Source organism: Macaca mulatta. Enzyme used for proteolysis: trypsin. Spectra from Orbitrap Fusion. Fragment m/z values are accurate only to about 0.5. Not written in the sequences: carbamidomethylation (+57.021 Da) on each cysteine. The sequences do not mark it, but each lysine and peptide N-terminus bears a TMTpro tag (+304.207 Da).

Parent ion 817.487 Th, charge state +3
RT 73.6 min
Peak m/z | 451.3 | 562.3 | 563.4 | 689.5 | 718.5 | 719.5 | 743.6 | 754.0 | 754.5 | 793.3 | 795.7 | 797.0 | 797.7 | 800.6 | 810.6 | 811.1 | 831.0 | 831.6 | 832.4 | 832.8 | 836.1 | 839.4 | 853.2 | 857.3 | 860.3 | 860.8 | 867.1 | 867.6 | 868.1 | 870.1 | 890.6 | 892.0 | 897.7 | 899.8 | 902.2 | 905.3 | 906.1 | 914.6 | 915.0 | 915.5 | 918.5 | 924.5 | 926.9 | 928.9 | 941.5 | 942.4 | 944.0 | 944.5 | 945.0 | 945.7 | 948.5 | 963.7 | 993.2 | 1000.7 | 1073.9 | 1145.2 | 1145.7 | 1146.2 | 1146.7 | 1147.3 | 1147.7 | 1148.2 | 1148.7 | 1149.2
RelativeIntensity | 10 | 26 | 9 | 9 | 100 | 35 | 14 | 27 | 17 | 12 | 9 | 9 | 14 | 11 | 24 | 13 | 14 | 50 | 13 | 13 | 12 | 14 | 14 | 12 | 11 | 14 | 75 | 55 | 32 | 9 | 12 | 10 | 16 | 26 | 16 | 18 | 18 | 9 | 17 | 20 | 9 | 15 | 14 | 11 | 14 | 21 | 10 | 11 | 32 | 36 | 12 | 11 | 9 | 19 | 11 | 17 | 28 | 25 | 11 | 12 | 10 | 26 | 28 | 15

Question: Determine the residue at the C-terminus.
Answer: K (lysine).

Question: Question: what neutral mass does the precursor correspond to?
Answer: A neutral mass of 2449.439 Da follows from (m/z − 1.00728) × 3.

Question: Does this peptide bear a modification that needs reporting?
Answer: No modifications to list.

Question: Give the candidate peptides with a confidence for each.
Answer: QEPGDNKEILPGLK
Chance of being right: 99%

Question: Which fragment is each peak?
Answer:
  451.3 y1+
  562.3 b2+
  563.4 b2+ M+1
  689.5 b7++
  718.5 y4+
  719.5 y4+ M+1
  754.0 b8++ or y8++
  810.6 y9++ or b9++
  831.6 y5+
  832.4 y5+ M+1
  867.1 b10++
  915.5 b11++
  944.0 b12++
  945.0 y12++
  1000.7 b13++ or y13-H2O++

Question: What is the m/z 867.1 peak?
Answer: Ion: b10++. m/z: 867.1. Corresponds to the first 10 residues (QEPGDNKEIL), charge 2+.

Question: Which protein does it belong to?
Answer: Glutathione peroxidase (GPX5, F6Q074), residues 107 to 120 (other genes whose proteins hold it: 1).